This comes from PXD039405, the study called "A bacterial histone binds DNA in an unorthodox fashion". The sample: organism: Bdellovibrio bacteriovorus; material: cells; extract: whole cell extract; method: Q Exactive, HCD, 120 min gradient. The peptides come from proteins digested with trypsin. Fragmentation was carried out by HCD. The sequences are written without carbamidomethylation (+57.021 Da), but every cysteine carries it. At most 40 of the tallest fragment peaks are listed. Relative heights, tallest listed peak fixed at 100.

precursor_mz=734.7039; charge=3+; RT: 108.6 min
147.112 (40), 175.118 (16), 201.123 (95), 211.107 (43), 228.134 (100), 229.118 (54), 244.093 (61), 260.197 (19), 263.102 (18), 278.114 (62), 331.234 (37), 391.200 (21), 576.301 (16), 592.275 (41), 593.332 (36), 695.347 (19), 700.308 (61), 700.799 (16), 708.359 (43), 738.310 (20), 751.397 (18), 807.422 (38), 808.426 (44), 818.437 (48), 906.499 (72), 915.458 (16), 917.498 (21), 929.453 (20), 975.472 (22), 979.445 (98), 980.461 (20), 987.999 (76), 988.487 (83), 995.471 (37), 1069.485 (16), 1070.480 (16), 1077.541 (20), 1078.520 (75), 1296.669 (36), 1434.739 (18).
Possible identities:
- VQFEAGHHYNIVVDFDALK	very high
Modified residues: none | Formula: C102H148N26O29 | Calculated mass: 2201.0906 Da | Precursor mass error: -0.3 ppm | Intensity explained: 40% | Protein: DUF4382 domain-containing protein (B9G79_04690, A0A1Z3N622) | Position in protein: 156-174 | Precursor neutral mass: 2201.090 Da
Marked peaks: b2 228.134; y17 2+ 987.999; y8 906.499; y6 708.359; b2-NH3 211.107; b10 2+ 592.275; y1 147.112; y7 807.422; y3 331.234; y11 1296.669; y5 593.332; internal YNI 391.200; y2 260.197; b9 isotope 1070.480; b9 1069.485; y5-NH3 576.301